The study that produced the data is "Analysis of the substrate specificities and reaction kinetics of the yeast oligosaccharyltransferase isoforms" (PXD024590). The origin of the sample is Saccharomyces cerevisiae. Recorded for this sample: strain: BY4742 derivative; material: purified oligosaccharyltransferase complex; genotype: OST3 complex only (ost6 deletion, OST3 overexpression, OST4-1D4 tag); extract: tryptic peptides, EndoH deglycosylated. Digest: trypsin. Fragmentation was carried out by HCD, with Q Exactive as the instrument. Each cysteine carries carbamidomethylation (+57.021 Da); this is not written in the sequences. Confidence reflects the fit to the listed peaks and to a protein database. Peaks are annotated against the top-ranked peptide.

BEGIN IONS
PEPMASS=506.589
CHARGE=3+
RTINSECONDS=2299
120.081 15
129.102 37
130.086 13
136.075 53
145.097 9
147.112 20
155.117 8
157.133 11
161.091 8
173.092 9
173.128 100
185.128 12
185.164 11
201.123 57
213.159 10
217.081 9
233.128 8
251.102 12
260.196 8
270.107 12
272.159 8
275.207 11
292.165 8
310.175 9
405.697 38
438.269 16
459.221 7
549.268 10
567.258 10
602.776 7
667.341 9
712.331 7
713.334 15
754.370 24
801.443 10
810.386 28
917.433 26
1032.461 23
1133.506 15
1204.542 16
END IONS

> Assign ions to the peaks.
147.112 [y1 +K], 275.207 [y2 +K], 438.269 [y3 +Y], 667.341 [y5 +ND], 754.370 [y6 +S], 917.433 [y7 +Y], 459.221 [y7++], 1032.461 [y8 +D], 1133.506 [y9 +T], 567.258 [y9++], 1204.542 [y10 +A], 602.776 [y10++], 201.123 [b2 +LS], 129.102 [y1-H2O], 130.086 [y1-NH3], 173.128 [a2], 145.097 [internal AT-CO], 157.133 [internal IA-CO], 173.092 [internal AT], 185.128 [internal IA], 217.081 [internal TD], 251.102 [internal YS], 272.159 [internal SIA], 292.165 [internal YK], 136.075 [immonium Y]

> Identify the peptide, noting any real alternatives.
LSIATDYSNDYKK - 99%

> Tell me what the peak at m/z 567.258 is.
The peak at m/z 567.258 is y9++: the last 9 residues (TDYSNDYKK), charge 2+.

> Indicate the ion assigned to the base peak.
Identity of m/z 173.128: a2 - the first 2 residues (LS), charge 1+, minus CO.

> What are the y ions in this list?
y1, y2, y3, y5, y6, y7, y8, y9 and y10.

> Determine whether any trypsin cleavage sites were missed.
After K12; 1 in total.